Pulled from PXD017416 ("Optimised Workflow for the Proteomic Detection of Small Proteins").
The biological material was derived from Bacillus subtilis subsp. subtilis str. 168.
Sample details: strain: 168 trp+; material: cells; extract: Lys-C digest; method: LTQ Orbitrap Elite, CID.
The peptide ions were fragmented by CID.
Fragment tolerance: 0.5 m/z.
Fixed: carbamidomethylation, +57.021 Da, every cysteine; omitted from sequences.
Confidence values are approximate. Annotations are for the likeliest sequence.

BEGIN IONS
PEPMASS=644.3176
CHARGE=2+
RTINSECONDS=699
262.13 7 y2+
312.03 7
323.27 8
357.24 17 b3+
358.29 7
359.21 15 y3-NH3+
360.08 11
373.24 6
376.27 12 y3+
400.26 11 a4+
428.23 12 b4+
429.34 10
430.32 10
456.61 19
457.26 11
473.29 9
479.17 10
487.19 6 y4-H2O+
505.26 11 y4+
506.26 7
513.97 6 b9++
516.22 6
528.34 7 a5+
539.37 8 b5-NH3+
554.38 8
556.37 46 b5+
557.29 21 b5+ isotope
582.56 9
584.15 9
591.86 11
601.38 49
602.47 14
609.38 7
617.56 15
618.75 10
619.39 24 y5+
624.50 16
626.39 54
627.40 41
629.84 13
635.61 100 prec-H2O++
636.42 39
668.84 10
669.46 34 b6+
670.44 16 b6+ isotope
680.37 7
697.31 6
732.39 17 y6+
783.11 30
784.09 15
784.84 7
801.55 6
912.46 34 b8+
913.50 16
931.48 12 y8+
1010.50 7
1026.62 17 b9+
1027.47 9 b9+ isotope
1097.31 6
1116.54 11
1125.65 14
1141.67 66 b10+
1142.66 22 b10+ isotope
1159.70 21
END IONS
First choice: RAEAQINENDK
How sure: 0.99
Mods: none
Formula: C51H86N18O21
Monoisotopic mass: 1286.6215 Da
Mass error: -0.7 ppm
Explained intensity: 48%
Observed mass: 1286.621 Da